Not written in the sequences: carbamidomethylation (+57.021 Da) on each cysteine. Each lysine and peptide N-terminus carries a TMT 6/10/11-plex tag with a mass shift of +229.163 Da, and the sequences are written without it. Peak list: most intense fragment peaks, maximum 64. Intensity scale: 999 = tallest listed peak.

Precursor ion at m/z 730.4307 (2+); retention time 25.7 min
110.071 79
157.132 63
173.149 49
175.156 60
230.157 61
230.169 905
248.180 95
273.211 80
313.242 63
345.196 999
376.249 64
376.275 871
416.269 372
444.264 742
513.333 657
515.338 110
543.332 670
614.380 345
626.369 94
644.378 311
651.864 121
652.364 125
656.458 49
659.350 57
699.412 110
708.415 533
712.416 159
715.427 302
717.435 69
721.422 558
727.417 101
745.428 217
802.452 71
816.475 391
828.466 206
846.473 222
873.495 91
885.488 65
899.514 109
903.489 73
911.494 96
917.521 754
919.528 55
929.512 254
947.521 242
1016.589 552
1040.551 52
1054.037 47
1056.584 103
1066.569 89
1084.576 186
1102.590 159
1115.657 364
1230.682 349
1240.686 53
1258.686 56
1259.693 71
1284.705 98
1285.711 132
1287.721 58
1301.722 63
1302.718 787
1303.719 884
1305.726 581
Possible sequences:
* DVVTTTTHK (99%)
Modified residues: only the fixed ones
Elemental formula: C58[13C]8H112N14[15N]2O20
Monoisotopic mass: 1458.8448 Da
Mass error: +1.4 ppm
Backbone bonds with an ion: 8 of 8
Protein match: Serine hydroxymethyltransferase (SHMT2, A0ABI7YGU1)
Order not fixed by the main ion series: none
Peak identities: 110.071 (immonium H); 230.169 (whole tag); 345.196 (b1); 376.275 (y1); 416.269 (a2); 444.264 (b2); 513.333 (y2); 515.338 (a3); 543.332 (b3); 614.380 (y3); 626.369 (b4-H2O); 644.378 (b4); 715.427 (y4); 717.435 (a5); 721.422 (precursor-H2O(2+)); 727.417 (b5-H2O); 745.428 (b5); 816.475 (y5); 828.466 (b6-H2O); 846.473 (b6); 899.514 (y6-H2O); 917.521 (y6); 919.528 (a7); 929.512 (b7-H2O); 947.521 (b7); 1016.589 (y7); 1056.584 (a8); 1066.569 (b8-H2O); 1084.576 (b8); 1115.657 (y8)

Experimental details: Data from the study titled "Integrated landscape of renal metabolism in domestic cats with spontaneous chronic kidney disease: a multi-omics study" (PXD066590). This one is from Felis catus. The sample: material: kidney cortex. The protease here was trypsin. Spectra from Orbitrap Fusion Lumos.